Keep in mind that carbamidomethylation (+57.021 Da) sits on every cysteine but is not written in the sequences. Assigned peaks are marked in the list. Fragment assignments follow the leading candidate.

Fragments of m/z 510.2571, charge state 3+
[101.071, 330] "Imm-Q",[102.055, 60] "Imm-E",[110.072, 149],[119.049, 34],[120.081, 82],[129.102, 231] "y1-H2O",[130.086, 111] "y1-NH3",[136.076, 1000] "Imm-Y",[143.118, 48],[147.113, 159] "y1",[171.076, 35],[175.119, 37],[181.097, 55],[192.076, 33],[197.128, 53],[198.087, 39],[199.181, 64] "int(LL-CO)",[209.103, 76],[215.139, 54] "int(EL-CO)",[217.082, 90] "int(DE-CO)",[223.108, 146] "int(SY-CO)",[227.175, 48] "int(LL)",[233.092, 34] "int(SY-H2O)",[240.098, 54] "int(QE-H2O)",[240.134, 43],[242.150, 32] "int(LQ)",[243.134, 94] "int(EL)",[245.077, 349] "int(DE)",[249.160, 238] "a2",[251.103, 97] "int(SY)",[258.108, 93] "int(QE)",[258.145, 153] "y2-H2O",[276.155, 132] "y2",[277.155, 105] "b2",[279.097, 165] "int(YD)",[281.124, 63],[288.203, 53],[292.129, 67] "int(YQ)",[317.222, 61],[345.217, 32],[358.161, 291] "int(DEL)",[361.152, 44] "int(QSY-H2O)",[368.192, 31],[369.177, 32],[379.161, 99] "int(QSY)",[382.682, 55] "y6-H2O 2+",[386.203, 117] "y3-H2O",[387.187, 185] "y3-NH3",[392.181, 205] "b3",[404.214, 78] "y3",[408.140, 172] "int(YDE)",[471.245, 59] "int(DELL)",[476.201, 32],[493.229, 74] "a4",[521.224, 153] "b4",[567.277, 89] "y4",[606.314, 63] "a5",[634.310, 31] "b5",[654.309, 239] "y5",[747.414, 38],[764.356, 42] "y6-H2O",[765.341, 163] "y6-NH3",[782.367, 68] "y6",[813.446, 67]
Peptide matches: {"LYDELLQSYQEK": "99%"}
Modified residues: none
Molecular formula: C69H105N15O24
Mass error: +2.5 ppm
Matched intensity: 85%
Neutral mass: 1527.749 Da

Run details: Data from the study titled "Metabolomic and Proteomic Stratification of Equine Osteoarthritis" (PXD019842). The material is from Equus caballus. Recorded for this sample: material: synovial fluid; extract: ProteoMiner depleted. The proteins were cleaved with trypsin. Which instrument? Q Exactive.